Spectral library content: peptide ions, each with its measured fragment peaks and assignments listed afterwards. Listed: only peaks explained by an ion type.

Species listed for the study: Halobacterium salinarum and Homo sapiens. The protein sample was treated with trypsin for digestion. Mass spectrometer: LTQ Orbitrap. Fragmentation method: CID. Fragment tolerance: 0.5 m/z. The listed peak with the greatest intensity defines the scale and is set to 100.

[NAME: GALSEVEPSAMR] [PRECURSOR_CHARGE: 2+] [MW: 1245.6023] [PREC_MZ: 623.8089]
M/Z	Abund	Ion
306.15	6	y2
329.01	5	b4
377.24	2	y3
440.13	15	b5-18
447.12	5	y4-17
458.08	21	b5
459.21	2	b5+i
464.20	4	y4
539.15	16	b6-18
540.25	2	b6-18+i
557.18	35	b6
558.17	9	b6+i
559.74	10	y10^2
561.23	100	y5
562.18	19	y5+i
614.97	27	parent-18^2
658.27	2	a7
668.12	17	b7-18
669.17	4	b7-18+i
686.14	66	b7
687.20	15	b7+i
690.30	82	y6
691.34	20	y6+i
783.42	3	b8
789.33	68	y7
790.40	19	y7+i
918.29	13	y8
919.28	6	y8+i
941.34	4	b10
942.29	2	b10+i
1005.36	16	y9
1006.41	6	y9+i
1072.36	7	b11
1073.26	3	b11+i
$$$$
Estimated confidence: 99%

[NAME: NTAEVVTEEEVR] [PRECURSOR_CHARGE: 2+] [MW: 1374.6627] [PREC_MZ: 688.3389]
M/Z	Abund	Ion
216.06	9	b2
274.13	11	y2
287.02	5	b3
398.07	5	b4-18
403.19	12	y3
416.04	18	b4
497.06	18	b5-18
515.09	29	b5
532.23	38	y4
586.24	8	a6
596.24	20	b6-18
614.12	47	b6
643.26	7	y5-18
661.25	44	y5
679.27	31	parent-18^2
697.29	8	b7-18
698.15	10	b7-17
715.14	11	b7
744.34	7	y6-18
762.30	100	y6
826.10	13	b8-18
843.32	7	y7-18
844.22	21	b8
861.38	93	y7
955.32	6	b9-18
960.38	52	y8
973.20	16	b9
1085.36	4	b10-17
1089.46	34	y9
1102.36	17	b10
1160.42	33	y10
1201.29	30	b11
$$$$
Estimated confidence: 99%